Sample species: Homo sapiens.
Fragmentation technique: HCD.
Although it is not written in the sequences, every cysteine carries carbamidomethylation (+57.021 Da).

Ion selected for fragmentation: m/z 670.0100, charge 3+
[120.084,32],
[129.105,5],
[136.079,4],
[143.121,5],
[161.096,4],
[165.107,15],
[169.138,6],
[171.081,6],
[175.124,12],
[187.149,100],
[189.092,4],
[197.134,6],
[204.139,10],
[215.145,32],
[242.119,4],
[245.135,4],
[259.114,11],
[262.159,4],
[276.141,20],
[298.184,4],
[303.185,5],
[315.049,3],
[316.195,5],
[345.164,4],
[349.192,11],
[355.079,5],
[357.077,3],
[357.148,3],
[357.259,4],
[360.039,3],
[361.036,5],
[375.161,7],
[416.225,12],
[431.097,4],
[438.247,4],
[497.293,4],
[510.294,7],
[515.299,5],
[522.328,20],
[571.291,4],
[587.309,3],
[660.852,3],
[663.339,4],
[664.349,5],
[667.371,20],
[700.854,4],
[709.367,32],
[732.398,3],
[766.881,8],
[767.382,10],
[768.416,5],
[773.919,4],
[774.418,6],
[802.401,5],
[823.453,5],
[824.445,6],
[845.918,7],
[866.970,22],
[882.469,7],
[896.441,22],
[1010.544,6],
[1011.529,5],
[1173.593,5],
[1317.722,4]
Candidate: FQSVASQSYRPLEVPDGK [0.60]
Measured neutral mass: 2007.008 Da
Identified fragments:
1010.54: y(9)
587.31: y(10)++